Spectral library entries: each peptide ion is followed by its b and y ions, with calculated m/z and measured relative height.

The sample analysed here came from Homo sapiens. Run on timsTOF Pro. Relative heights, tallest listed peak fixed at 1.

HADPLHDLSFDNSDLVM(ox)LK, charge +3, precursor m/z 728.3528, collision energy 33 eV
(209.103, 0.269) b2; (260.197, 0.350) y2; (324.130, 0.453) b3; (336.167, 0.329) b6²⁺; (393.680, 0.692) b7²⁺
(407.232, 0.308) y3; (421.183, 0.043) b4; (450.222, 1.000) b8²⁺; (468.247, 0.265) y8²⁺; (493.738, 0.423) b9²⁺
(506.301, 0.372) y4; (534.267, 0.179) b5; (567.272, 0.534) b10²⁺; (599.295, 0.278) y10²⁺; (619.385, 0.192) y5
(624.786, 0.466) b11²⁺; (642.811, 0.218) y11²⁺; (671.326, 0.252) b6; (681.807, 0.269) b12²⁺; (725.323, 0.278) b13²⁺
(734.412, 0.248) y6; (782.837, 0.509) b14²⁺; (786.353, 0.316) b7; (821.444, 0.175) y7; (825.396, 0.273) y14²⁺
(839.379, 0.158) b15²⁺; (888.913, 0.295) b16²⁺; (899.437, 0.226) b8; (930.464, 0.325) y16²⁺; (935.487, 0.231) y8
(962.431, 0.316) b17²⁺; (986.469, 0.261) b9; (987.977, 0.218) y17²⁺; (1018.973, 0.209) b18²⁺; (1023.496, 0.231) y18²⁺
(1050.514, 0.218) y9; (1133.537, 0.256) b10; (1197.582, 0.415) y10; (1284.614, 0.171) y11; (1397.698, 0.103) y12
(1512.725, 0.171) y13

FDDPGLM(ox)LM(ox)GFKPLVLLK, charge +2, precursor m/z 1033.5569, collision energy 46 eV
(260.197, 0.889) y2; (263.103, 0.143) b2; (373.281, 0.616) y3; (378.130, 0.384) b3; (472.349, 0.448) y4
(475.182, 0.092) b4; (532.204, 0.406) b5; (585.433, 0.156) y5; (645.288, 0.882) b6; (682.486, 1.000) y6
(792.323, 0.473) b7; (810.581, 0.521) y7; (905.407, 0.413) b8; (957.650, 0.168) y8; (1014.671, 0.346) y9
(1052.443, 0.149) b9; (1109.464, 0.190) b10; (1161.706, 0.213) y10; (1256.533, 0.190) b11; (1274.791, 0.206) y11
(1384.628, 0.095) b12; (1421.826, 0.136) y12; (1591.931, 0.032) y14; (1688.984, 0.203) y15; (1693.833, 0.238) b15

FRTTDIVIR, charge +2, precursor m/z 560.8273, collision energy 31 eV
(387.271, 0.281) y3; (405.224, 0.076) b3; (506.272, 0.166) b4; (615.382, 0.758) y5; (716.430, 0.814) y6
(734.383, 0.021) b6; (817.478, 1.000) y7; (973.579, 0.046) y8

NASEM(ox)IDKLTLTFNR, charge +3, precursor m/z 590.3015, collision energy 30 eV
(186.087, 0.088) b2; (289.162, 0.283) y2; (436.230, 0.336) y3; (496.798, 0.237) y8²⁺; (509.747, 0.233) b9²⁺
(537.278, 0.534) y4; (549.197, 0.297) b5; (554.311, 0.039) y9²⁺; (560.271, 0.187) b10²⁺; (610.854, 0.251) y10²⁺
(650.362, 1.000) y5; (662.281, 0.138) b6; (667.337, 0.156) b12²⁺; (684.371, 0.265) y11²⁺; (740.871, 0.187) b13²⁺
(748.893, 0.226) y12²⁺; (751.410, 0.760) y6; (777.308, 0.166) b7; (792.409, 0.498) y13²⁺; (797.893, 0.463) b14²⁺
(827.927, 0.586) y14²⁺; (864.494, 0.184) y7; (992.589, 0.131) y8; (1018.487, 0.127) b9; (1107.616, 0.219) y9
(1220.700, 0.177) y10

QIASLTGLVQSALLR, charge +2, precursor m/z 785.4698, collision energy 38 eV
(242.150, 0.856) b2; (288.203, 0.234) y2; (313.187, 0.532) b3; (401.287, 0.459) y3; (472.324, 0.712) y4
(513.303, 0.820) b5; (559.356, 0.838) y5; (614.351, 0.108) b6; (671.372, 0.432) b7; (687.415, 1.000) y6
(786.483, 0.441) y7; (899.567, 0.487) y8; (956.589, 0.766) y9; (1057.636, 0.721) y10; (1170.720, 0.802) y11
(1257.753, 0.478) y12; (1328.790, 0.324) y13

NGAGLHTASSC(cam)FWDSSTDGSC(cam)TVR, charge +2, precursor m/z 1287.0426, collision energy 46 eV
(550.273, 1.000) b6; (679.319, 0.873) y6; (722.358, 0.809) b8; (809.390, 0.936) b9; (895.394, 0.511) y8

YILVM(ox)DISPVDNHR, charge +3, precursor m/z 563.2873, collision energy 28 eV
(277.155, 0.255) b2; (320.662, 0.431) y5²⁺; (369.188, 1.000) y6²⁺; (390.239, 0.274) b3; (426.221, 0.294) y3
(489.307, 0.288) b4; (541.248, 0.379) y4; (600.277, 0.490) y10²⁺; (636.343, 0.346) b5; (640.316, 0.353) y5
(649.812, 0.588) y11²⁺; (706.354, 0.418) y12²⁺; (737.369, 0.438) y6; (751.370, 0.268) b6; (762.896, 0.523) y13²⁺
(824.401, 0.549) y7; (937.485, 0.137) y8; (1052.512, 0.346) y9

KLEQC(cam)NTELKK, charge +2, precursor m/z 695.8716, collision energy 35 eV
(242.186, 1.000) b2; (275.208, 1.000) y2; (388.292, 0.658) y3; (499.287, 0.633) b4; (517.334, 0.139) y4
(618.382, 0.772) y5; (732.425, 0.557) y6; (773.361, 0.279) b6; (874.409, 0.468) b7; (892.456, 0.671) y7
(1003.451, 0.861) b8; (1020.514, 0.532) y8; (1116.535, 0.456) b9; (1149.557, 0.304) y9; (1244.630, 0.152) b10
(1262.641, 0.544) y10